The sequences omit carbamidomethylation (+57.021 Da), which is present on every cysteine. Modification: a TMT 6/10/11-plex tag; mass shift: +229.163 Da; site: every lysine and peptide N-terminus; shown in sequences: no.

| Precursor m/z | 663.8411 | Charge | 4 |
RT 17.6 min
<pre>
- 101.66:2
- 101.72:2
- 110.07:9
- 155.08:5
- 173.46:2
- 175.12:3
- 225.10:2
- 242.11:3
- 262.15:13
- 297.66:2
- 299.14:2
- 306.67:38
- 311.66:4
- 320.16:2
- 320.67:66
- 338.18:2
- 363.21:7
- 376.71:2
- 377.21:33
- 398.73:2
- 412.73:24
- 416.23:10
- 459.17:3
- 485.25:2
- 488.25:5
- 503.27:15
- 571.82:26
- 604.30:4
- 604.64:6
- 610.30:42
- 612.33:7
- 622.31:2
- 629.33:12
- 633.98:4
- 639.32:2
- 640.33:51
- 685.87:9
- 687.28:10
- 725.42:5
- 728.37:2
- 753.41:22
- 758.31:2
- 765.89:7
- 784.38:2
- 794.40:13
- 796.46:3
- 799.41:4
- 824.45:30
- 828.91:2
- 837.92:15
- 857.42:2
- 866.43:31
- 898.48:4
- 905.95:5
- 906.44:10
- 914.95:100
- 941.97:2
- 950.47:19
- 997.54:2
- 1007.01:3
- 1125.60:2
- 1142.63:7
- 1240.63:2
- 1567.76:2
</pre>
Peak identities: y1 175.12, y2 262.15, y4 488.25, y11 1142.63, y11(2+) 571.82, y12(2+) 629.33, y13(2+) 685.87, y14(2+) 765.89, y15(2+) 794.40, y16(2+) 837.92, y17(2+) 866.43, y18(2+) 914.95, y18(3+) 610.30, y19(2+) 950.47, y19(3+) 633.98, y20(2+) 1007.01, b2 416.23, b3 503.27, b4 640.33, b4(2+) 320.67, b5 753.41, b5(2+) 377.21, b6 824.45, b6(2+) 412.73, b14(2+) 784.38, y6-17 728.37, y7-17 799.41, y8-17 898.48, y9-17 997.54, y11-17 1125.60, y12-17 1240.63, y16-18(2+) 828.91, y17-18(2+) 857.42, y18-18(2+) 905.95, y18-17(2+) 906.44, y19-17(2+) 941.97, b3-18 485.25, b4-18 622.31, b4-18(2+) 311.66, a4 612.33, a5 725.42, a6 796.46, internal PG 155.08, internal SH 225.10, internal PGS 242.11, internal PGSG 299.14, internal SHL 338.18, internal PGSGC 459.17, immonium H 110.07
Best match: ADSHLAPGSGCIDGAVVATRPESR [99%]
Monoisotopic mass: 2651.3289 Da | Intensity explained: 89% | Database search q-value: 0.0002 | From protein: RBAK downstream neighbor protein (RBAKDN, A6NC62) | Location: 51-74 | Taxon: Homo sapiens

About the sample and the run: Species: Homo sapiens. Conditions of this sample: material: sperm from semen; clinical group: normal. The digest was prepared with trypsin. Measured on Orbitrap Fusion (HCD).